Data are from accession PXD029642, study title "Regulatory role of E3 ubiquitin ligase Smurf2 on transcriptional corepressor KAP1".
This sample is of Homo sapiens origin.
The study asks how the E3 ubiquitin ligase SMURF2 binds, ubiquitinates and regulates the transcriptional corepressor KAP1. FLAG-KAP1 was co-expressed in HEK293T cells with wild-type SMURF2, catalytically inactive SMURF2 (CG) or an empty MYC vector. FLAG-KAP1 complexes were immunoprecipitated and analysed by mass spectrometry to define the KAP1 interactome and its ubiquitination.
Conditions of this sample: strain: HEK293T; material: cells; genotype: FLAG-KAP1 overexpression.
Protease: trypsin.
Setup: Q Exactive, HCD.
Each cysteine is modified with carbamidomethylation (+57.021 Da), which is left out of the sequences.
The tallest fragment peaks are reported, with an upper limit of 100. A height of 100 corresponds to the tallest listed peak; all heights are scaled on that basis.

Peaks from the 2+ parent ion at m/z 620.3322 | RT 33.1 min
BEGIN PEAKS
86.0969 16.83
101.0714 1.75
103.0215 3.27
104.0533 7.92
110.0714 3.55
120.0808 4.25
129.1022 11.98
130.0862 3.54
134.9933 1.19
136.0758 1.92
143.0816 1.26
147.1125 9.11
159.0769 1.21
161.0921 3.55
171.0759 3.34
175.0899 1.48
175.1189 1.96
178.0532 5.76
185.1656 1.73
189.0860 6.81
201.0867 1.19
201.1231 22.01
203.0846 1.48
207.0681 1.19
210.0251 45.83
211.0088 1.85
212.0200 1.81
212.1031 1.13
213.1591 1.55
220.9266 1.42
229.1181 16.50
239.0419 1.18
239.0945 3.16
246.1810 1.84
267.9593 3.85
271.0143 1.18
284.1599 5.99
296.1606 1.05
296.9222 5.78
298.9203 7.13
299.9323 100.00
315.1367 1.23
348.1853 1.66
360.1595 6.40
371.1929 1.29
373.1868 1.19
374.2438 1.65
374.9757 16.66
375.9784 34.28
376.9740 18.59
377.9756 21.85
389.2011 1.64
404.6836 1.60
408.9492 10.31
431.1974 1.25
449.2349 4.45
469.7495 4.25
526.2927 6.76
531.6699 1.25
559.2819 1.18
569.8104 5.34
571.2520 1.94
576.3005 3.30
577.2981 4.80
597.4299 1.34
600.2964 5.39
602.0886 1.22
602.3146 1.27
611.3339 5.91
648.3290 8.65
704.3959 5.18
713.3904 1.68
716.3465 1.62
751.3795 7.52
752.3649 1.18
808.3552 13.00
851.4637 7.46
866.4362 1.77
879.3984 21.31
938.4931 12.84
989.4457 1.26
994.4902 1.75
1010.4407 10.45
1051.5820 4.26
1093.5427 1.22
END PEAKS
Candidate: TSLSFKSDQVK
Match confidence: confident
Molecular formula: C54H90N14O19 | Theoretical neutral mass: 1238.6507 Da | Precursor error: -0.7 ppm | Bond coverage: 9 of 10 | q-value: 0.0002 | From protein: E3 ubiquitin-protein ligase TRIM33 (TRIM33, Q9UPN9) | Position in protein: 764-774 | Protein's organism: Homo sapiens
Peak assignments: 147.1125 y1; 246.1810 y2; 374.2438 y3; 576.3005 y5; 704.3959 y6; 851.4637 y7; 938.4931 y8; 469.7495 y8^2; 1051.5820 y9; 526.2927 y9^2; 569.8104 y10^2; 189.0860 b2; 389.2011 b4; 866.4362 b8; 994.4902 b9; 1093.5427 b10; 129.1022 y1-H2O; 130.0862 y1-NH3; 559.2819 y5-NH3; 171.0759 b2-H2O; 284.1599 b3-H2O; 371.1929 b4-H2O; 161.0921 a2; 611.3339 parent-H2O^2; 86.0969 imm. L/I; 101.0714 imm. Q; 120.0808 imm. F